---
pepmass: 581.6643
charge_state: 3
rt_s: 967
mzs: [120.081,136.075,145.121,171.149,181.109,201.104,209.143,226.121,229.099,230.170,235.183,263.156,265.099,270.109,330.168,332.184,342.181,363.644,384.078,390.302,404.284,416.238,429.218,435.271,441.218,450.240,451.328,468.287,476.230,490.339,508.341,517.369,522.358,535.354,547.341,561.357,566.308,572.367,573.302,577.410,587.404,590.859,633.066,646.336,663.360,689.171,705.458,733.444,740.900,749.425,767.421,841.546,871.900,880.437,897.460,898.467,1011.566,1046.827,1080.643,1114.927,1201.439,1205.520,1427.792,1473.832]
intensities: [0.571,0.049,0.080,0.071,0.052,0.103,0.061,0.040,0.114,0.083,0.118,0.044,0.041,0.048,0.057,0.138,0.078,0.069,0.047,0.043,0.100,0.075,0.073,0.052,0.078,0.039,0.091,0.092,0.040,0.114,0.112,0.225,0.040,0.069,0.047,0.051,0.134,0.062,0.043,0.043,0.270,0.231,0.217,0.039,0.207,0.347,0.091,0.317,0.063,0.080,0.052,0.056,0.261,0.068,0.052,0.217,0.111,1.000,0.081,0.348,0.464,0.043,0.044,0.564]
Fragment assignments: 435.271 = y3 +LFR, 566.308 = y4 +M, 663.360 = y5 +P, 332.184 = y5^2, 897.460 = y7 +FS, 404.284 = b1 +(tmtpro)-V, 517.369 = b2 +L, 733.444 = b4 +SE, 1080.643 = b7 +IFS, 646.336 = y5-NH3, 880.437 = y7-NH3, 330.168 = internal LSE, 342.181 = internal PML, 429.218 = internal SPML, 120.081 = immonium F
Ranking: {"(tmtpro)-VLSEIFSPMLFR": "99%"}
Molecular formula: C76[13C]7H132N16[15N]2O20S
Calculated monoisotopic mass: 1741.9762 Da
Precursor error: -2.9 ppm
Share of listed intensity explained: 25%
Backbone bonds with an ion: 7 of 11
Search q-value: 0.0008
Source protein: Phosphatidylinositol 3-kinase regulatory subunit alpha (PIK3R1, P27986)
Protein positions: 263-274
Neutral mass: 1741.971 Da
Stretches of unproven order: S3-E4, F6-S7, L10-R12

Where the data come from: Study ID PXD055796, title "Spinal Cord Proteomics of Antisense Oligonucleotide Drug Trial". The sample originates from Homo sapiens. Recorded for this sample: run type: fraction series; material: spinal cord tissue; extract: high-pH reversed-phase peptide fraction; fraction: 49. Protease: trypsin. Which instrument and fragmentation? Orbitrap Astral and HCD.